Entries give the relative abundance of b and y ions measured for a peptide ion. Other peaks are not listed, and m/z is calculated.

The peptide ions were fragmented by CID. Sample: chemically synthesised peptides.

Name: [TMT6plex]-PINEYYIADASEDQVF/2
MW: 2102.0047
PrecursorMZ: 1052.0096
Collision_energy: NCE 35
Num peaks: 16
440.307 11 b2
683.393 11 b4
724.315 22 y6
795.352 11 y7
846.456 67 b5
910.379 33 y8
981.416 56 y9
1009.519 78 b6
1094.500 33 y10
1122.603 100 b7
1193.640 89 b8
1257.563 22 y11
1308.667 33 b9
1379.704 67 b10
1466.736 22 b11
1595.779 11 b12

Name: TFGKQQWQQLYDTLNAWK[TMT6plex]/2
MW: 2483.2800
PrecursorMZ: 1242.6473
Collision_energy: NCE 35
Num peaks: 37
376.276 17 y1
562.298 29 b5
566.780 3 b9++
623.322 3 b10++
633.392 14 y3
676.874 1 y9++
690.357 17 b6
704.854 3 b11++
740.904 5 y10++
747.435 23 y4
762.367 3 b12++
804.933 4 y11++
812.891 1 b13++
860.519 10 y5
869.433 3 b14++
876.436 23 b7
897.972 4 y12++
926.455 2 b15++
961.567 72 y6
1004.495 28 b8
1055.013 100 b17++
1076.594 31 y7
1090.078 1 y15++
1118.589 2 y16++
1132.553 47 b9
1192.123 6 y17++
1245.637 11 b10
1352.741 15 y9
1408.701 22 b11
1480.800 14 y10
1523.728 50 b12
1608.858 14 y11
1624.775 5 b13
1737.859 8 b14
1794.938 15 y12
1851.902 11 b15
1922.940 13 b16

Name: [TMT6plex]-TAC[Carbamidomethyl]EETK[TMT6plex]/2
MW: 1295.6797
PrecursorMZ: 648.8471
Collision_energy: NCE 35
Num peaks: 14
331.218 44 b1
376.276 55 y1
402.255 40 b2
448.223 2 y5++
477.323 100 y2
483.742 1 y6++
562.286 39 b3
606.366 83 y3
691.328 57 b4
735.409 35 y4
820.371 79 b5
895.439 68 y5
921.419 26 b6
966.476 80 y6

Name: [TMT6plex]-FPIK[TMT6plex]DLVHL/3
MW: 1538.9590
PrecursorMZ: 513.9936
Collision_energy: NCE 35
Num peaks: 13
269.161 45 y2
368.229 4 y3
377.239 7 b1
472.820 4 b4++
477.303 89 y6++
481.313 14 y4
530.334 41 b5++
582.371 2 y8++
586.876 36 b6++
587.375 100 b3
596.340 4 y5
636.410 2 b7++
704.939 12 b8++

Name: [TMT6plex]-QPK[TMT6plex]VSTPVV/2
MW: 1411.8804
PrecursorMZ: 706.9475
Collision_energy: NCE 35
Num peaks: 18
314.207 8 y3
358.229 31 b1
415.255 2 y4
455.282 4 b2
456.308 20 b4++
499.824 29 b5++
502.287 1 y5
528.337 22 y8++
550.347 100 b6++
598.874 6 b7++
601.356 3 y6
648.408 100 b8++
812.539 3 b3
911.608 7 b4
958.613 1 y7
998.640 6 b5
1055.666 57 y8
1099.688 22 b6

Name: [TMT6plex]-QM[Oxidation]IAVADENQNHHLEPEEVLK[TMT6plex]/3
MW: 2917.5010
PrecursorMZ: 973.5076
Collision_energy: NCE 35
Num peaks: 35
358.229 3 b1
376.276 17 y1
489.360 10 y2
505.264 3 b2
588.428 7 y3
618.348 7 b3
661.880 13 y9++
689.385 10 b4
717.471 10 y4
730.409 13 y10++
787.430 17 y11++
788.454 7 b5
798.885 17 b12++
846.513 7 y5
859.491 13 b6
867.415 40 b13++
908.481 13 y13++
923.957 33 b14++
943.566 100 y6
988.478 30 b15++
1066.035 10 y16++
1072.609 27 y7
1101.526 7 b17++
1151.087 7 y18++
1166.047 3 b18++
1185.693 43 y8
1207.629 7 y19++
1215.582 7 b19++
1217.603 3 b9
1272.124 3 b20++
1281.147 7 y20++
1322.752 23 y9
1345.662 3 b10
1459.705 17 b11
1596.764 3 b12

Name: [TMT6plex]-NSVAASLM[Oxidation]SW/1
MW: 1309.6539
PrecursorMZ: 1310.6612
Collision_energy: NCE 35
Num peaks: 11
431.245 19 b2
530.314 49 b3
601.351 77 b4
672.388 91 b5
759.420 82 b6
781.355 3 y7
872.504 100 b7
880.423 1 y8
967.455 3 y9
1019.539 80 b8
1106.571 71 b9

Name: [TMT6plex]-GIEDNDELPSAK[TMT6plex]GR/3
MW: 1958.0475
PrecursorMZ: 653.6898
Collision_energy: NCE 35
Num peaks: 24
287.192 3 b1
330.721 2 y4++
374.237 2 y5++
400.276 7 b2
529.318 13 b3
543.827 100 y8++
589.398 2 y3
601.341 4 y9++
644.345 19 b4
658.362 51 y10++
660.435 1 y4
715.875 8 y11++
747.467 3 y5
758.388 4 b5
780.397 3 y12++
836.939 2 y13++
844.520 29 y6
864.464 2 b12++
873.415 51 b6
892.975 12 b13++
957.604 3 y7
1002.458 35 b7
1086.647 2 y8
1115.542 9 b8

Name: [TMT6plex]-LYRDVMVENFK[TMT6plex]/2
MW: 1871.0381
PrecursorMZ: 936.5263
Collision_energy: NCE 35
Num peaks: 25
343.254 8 b1
376.276 39 y1
506.318 11 b2
523.344 33 y2
618.336 6 b8++
637.387 100 y3
662.419 28 b3
675.358 17 b9++
683.871 3 y9++
748.892 14 b10++
765.403 17 y10++
766.430 53 y4
777.446 86 b4
865.498 22 y5
876.514 19 b5
996.539 22 y6
1007.555 19 b6
1095.607 92 y7
1106.623 44 b7
1210.634 36 y8
1235.666 78 b8
1349.708 31 b9
1366.735 6 y9
1496.777 31 b10
1529.798 8 y10

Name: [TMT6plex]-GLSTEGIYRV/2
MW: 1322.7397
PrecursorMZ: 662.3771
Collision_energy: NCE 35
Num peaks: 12
287.192 11 b1
400.276 22 b2
487.308 11 b3
588.355 22 b4
603.838 67 b9++
607.356 100 y5
717.398 100 b5
774.419 56 b6
837.446 11 y7
887.504 78 b7
924.479 33 y8
1050.567 22 b8

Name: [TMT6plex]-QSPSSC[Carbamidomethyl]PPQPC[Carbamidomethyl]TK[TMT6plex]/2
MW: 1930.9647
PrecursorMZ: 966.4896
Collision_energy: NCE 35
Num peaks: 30
358.229 12 b1
376.276 39 y1
445.261 15 b2
477.323 8 y2
480.263 2 y6++
528.789 17 y7++
542.314 2 b3
608.804 11 y8++
629.346 9 b4
637.354 15 y3
652.320 3 y9++
716.378 32 b5
734.407 88 y4
744.363 18 y11++
787.879 32 y12++
862.465 23 y5
876.408 100 b6
959.518 5 y6
973.461 3 b7
1056.571 88 y7
1070.514 24 b8
1198.572 50 b9
1216.602 17 y8
1295.625 6 b10
1303.634 17 y9
1390.666 5 y10
1455.656 7 b11
1487.718 28 y11
1556.703 12 b12
1574.750 13 y12

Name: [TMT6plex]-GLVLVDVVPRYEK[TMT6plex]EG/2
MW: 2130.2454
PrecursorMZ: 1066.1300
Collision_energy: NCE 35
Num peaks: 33
400.276 24 b2
499.344 35 b3
554.303 4 y7++
562.340 18 y3
603.838 3 y8++
612.428 38 b4
639.411 5 b10++
653.372 36 y9++
691.382 5 y4
711.497 23 b5
720.942 5 b11++
760.420 5 y11++
785.464 12 b12++
816.962 4 y12++
826.524 100 b6
854.446 9 y5
866.496 5 y13++
923.038 8 y14++
925.592 27 b7
964.093 26 b13++
1010.547 11 y6
1024.660 35 b8
1028.614 53 b14++
1107.600 41 y7
1206.668 24 y8
1277.814 3 b10
1305.736 93 y9
1420.763 28 y10
1440.878 1 b11
1519.832 16 y11
1569.920 9 b12
1632.916 16 y12
1731.984 8 y13

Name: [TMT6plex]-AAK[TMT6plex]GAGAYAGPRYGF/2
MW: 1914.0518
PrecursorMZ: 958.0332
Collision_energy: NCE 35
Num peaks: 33
301.207 12 b1
372.244 9 b2
386.171 2 y3
493.313 14 b7++
529.756 2 y10++
542.272 2 y4
574.845 30 b8++
610.364 30 b9++
639.325 48 y5
687.401 7 b11++
696.346 46 y6
729.502 54 b3
765.451 84 b12++
767.383 33 y7
772.415 28 y13++
786.524 27 b4
807.933 80 y14++
846.983 29 b13++
857.561 34 b5
875.494 56 b14++
914.582 36 b6
930.447 26 y8
985.620 44 b7
1001.484 14 y9
1058.505 43 y10
1129.542 20 y11
1148.683 62 b8
1186.564 100 y12
1219.720 59 b9
1276.741 40 b10
1373.794 3 b11
1543.822 20 y13
1614.859 28 y14

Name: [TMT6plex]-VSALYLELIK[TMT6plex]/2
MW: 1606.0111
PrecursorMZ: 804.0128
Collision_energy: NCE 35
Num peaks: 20
329.239 28 b1
376.276 89 y1
416.271 30 b2
487.308 62 b3
489.360 54 y2
504.321 2 y6++
560.863 1 y7++
600.392 93 b4
602.444 80 y3
731.486 73 y4
763.455 92 b5
844.570 75 y5
876.539 58 b6
1005.582 94 b7
1007.634 100 y6
1118.666 75 b8
1120.718 45 y7
1191.755 22 y8
1231.750 47 b9
1278.787 70 y9